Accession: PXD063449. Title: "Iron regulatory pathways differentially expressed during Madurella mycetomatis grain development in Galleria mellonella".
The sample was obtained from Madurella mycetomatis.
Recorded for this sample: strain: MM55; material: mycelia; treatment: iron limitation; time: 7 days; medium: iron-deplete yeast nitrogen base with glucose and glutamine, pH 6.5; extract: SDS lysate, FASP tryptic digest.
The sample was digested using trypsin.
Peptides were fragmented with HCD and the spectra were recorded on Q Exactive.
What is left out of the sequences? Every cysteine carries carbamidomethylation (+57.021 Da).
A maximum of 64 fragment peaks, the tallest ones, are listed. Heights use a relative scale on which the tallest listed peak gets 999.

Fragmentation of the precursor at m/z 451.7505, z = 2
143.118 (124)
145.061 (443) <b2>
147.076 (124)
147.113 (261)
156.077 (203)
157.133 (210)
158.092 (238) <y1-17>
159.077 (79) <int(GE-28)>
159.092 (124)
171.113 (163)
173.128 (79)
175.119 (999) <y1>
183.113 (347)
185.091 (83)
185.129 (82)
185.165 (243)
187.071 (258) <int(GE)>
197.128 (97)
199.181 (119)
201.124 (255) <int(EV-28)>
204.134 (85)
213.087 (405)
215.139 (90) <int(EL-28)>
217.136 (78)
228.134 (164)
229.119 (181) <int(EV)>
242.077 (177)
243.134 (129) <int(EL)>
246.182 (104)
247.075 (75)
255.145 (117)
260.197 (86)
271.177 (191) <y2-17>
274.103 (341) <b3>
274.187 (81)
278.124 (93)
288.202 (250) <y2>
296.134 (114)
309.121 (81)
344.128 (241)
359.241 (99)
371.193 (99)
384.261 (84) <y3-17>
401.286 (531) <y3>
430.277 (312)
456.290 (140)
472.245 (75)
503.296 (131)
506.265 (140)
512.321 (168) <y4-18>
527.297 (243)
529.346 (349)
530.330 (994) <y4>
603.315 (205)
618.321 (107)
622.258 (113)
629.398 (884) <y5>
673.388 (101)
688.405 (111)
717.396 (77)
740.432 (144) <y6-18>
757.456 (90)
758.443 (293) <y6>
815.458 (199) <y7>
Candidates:
1) SGEVELLR (confidence 0.99)
Mods: none; Elemental formula: C38H67N11O14; Theoretical neutral mass: 901.4869 Da; Intensity explained: 51%; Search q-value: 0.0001; Species: Madurella mycetomatis; Precursor neutral mass: 901.486 Da; Order taken from the database: none